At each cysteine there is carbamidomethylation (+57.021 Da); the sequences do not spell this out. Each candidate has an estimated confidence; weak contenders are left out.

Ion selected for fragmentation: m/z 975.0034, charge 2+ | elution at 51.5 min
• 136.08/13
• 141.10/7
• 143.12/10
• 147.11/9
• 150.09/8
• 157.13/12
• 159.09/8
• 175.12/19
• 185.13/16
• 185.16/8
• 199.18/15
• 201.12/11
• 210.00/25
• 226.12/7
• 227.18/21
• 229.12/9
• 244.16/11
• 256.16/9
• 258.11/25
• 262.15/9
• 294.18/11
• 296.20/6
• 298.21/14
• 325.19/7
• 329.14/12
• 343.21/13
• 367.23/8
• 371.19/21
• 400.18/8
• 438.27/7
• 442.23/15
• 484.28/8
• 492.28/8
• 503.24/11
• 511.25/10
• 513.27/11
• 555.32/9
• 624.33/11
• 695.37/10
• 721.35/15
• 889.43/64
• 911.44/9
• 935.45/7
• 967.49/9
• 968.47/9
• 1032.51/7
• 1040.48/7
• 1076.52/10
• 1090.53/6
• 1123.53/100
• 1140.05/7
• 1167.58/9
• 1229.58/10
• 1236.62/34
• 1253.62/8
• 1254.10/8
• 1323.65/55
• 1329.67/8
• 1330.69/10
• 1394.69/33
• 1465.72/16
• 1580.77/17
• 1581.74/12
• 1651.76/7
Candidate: LLAADAASLFSPAFACPAR (prob. 0.99)
Chemical formula: C88H137N23O25S | Theoretical neutral mass: 1947.9877 Da | Precursor error: +2.3 ppm | Matched intensity: 61% | Cleavages seen: 13 of 18 | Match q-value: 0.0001 | Source protein: HECT-domain (Ubiquitin-transferase) domain-containing protein (TGGT1_291980, S7W439) | Order not shown by the fragments: F10-S11, P12-A13, F14-A15, P17-A18
Annotation: 175.12 [y1 +R] | 343.21 [y3 +PA] | 503.24 [y4 +C] | 721.35 [y6 +FA] | 889.43 [y8 +PA] | 1123.53 [y10 +FS] | 1236.62 [y11 +L] | 1323.65 [y12 +S] | 1394.69 [y13 +A] | 1465.72 [y14 +A] | 1580.77 [y15 +D] | 1651.76 [y16 +A] | 227.18 [b2 +LL] | 298.21 [b3 +A] | 484.28 [b5 +AD] | 555.32 [b6 +A] | 695.37 [b8-H2O] | 199.18 [a2] | 157.13 [internal LA-CO] | 185.13 [internal LA] | 201.12 [internal SL] | 256.16 [internal LAA] | 258.11 [internal AAD] | 329.14 [internal AADA] | 371.19 [internal LAAD]

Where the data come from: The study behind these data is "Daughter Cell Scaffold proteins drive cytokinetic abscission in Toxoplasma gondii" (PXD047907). The specimen is from Toxoplasma gondii GT1. The sample: material: tachyzoites. Protease used: trypsin. Acquisition instrument: Q Exactive.